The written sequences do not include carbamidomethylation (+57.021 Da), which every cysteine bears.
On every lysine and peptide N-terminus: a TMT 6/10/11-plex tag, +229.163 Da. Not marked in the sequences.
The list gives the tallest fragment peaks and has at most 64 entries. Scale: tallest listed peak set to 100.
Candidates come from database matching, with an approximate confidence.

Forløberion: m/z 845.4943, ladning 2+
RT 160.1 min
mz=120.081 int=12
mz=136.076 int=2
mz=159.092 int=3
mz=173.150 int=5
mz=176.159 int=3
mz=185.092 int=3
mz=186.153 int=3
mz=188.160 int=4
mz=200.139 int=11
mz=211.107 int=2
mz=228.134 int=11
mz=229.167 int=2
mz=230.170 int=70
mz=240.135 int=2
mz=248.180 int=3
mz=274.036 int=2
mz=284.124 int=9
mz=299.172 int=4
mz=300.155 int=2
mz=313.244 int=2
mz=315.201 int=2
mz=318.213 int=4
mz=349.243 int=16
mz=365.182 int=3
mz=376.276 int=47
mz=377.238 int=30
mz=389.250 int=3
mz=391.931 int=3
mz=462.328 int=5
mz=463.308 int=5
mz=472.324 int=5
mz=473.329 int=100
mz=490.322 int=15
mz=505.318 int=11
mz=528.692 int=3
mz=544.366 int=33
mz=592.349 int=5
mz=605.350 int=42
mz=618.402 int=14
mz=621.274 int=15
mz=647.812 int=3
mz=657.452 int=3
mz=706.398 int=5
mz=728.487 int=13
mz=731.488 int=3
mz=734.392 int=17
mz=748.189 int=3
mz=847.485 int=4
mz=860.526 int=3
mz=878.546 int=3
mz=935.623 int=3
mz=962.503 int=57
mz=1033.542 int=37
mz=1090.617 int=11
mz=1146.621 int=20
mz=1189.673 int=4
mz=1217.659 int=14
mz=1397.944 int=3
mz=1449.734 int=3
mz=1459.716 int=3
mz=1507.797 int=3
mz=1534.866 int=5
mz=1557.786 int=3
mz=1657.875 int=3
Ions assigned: 376.28 -> y1 +K; 473.33 -> y2 +P; 544.37 -> y3 +A; 657.45 -> y4 +I; 728.49 -> y5 +A; 377.24 -> b1 +F; 490.32 -> b2 +I; 605.35 -> b3 +D; 734.39 -> b4 +E; 962.50 -> b6 +LD; 1033.54 -> b7 +A; 1146.62 -> b8 +I; 1217.66 -> b9 +A; 349.24 -> a1; 462.33 -> a2; 706.40 -> a4; 1189.67 -> a9; 300.16 -> internal LDA; 120.08 -> imm F; 230.17 -> intact tag
Putative peptide: FIDELDAIAPK (confident)
Modified residues: only the fixed ones | Formula: C73[13C]8H130N14[15N]2O22 | Error: -0.8 ppm | Matched intensity: 73% | Bond coverage: 9 of 10 | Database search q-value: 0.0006 | From protein: Transitional endoplasmic reticulum ATPase (VCP, P55072) | Position in protein: 302-312 | Order not shown by the fragments: L5-D6

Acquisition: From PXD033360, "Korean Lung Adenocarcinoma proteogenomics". The sample derives from Homo sapiens. Sample details: material: lung tissue; clinical group: never-smoker lung adenocarcinoma without EGFR or ALK alteration; extract: tryptic peptides, high-pH reversed-phase fraction, global proteome; fraction: 12. Digestion protease: trypsin. Tandem mass spectra were obtained on Q Exactive by means of HCD fragmentation.